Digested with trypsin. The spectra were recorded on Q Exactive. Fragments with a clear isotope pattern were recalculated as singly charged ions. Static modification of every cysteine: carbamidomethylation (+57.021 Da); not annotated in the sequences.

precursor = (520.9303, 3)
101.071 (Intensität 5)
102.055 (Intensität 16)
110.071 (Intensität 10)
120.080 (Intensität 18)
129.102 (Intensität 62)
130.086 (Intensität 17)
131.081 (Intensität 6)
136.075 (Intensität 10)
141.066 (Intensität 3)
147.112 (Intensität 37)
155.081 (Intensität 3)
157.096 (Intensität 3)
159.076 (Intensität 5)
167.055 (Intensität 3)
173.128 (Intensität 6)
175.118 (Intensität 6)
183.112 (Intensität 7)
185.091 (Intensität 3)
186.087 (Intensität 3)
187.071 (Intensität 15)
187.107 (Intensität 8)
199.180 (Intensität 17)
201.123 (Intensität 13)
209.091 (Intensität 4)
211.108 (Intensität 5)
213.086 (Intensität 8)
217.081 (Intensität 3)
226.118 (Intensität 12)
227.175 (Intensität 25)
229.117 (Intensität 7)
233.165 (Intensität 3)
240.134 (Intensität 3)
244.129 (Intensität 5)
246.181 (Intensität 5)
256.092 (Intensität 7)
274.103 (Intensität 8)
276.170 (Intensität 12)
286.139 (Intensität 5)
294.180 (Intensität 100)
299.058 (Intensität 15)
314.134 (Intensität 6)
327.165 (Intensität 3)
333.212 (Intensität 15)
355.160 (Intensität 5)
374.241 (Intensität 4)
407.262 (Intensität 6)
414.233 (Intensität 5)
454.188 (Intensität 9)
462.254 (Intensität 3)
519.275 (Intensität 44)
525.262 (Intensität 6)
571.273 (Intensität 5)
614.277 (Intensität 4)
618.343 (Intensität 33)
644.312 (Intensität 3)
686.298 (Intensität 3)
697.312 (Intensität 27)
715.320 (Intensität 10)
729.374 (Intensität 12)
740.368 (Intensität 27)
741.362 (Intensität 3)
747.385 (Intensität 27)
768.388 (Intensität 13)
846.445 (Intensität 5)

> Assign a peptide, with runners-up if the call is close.
* DKPDTGTVEVGESVK: 99%

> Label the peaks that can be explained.
- 147.112: y1
- 246.181: y2
- 333.212: y3
- 462.254: y4
- 519.275: y5
- 618.343: y6
- 747.385: y7
- 244.129: b2
- 614.277: b6
- 715.320: b7
- 129.102: y1-H2O
- 130.086: y1-NH3
- 729.374: y7-H2O
- 226.118: b2-H2O
- 697.312: b7-H2O
- 256.092: internal-DTG-H2O
- 274.103: internal-DTG
- 286.139: internal-EVG
- 314.134: internal-PDT
- 571.273: internal-PDTGTV
- 102.055: immonium E